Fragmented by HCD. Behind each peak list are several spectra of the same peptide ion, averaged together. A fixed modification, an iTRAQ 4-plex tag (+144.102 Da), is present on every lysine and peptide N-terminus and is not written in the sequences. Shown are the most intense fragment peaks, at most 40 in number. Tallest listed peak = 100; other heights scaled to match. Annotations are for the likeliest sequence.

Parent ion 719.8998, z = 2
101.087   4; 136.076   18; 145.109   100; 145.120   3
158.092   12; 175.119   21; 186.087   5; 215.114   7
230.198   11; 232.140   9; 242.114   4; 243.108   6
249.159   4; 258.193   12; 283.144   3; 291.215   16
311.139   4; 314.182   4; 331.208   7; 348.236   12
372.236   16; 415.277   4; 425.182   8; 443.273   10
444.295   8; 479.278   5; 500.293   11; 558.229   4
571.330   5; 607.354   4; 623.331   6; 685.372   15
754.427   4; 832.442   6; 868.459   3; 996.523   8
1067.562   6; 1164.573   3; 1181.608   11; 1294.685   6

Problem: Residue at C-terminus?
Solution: R = arginine.

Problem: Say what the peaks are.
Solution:
y1	175.12
y2	232.14
y3	331.21
y4	444.30
y5	607.35
y6	754.43
y7	868.46
y9	996.52
y10	1067.56
y11	1181.61
b1	258.19
b2	372.24
b3	443.27
b4	500.29
b5	571.33
b6	685.37
b7	832.44
y1-17	158.09
y2-17	215.11
y3-17	314.18
y11-17	1164.57
a1	230.20
a3	415.28
internal-NA	186.09
internal-NAG	243.11
internal-FY-28	283.14
internal-FY	311.14
internal-NFY	425.18
immonium Y	136.08
cleaved tag	145.11

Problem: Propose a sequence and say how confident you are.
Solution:
- INAGANFYIVGR, probability 99%

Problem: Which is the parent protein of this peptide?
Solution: ATP sulfurylase 1, chloroplastic (APS1, Q9LIK9), residues 339 to 350; it is shared, with other genes numbering 3.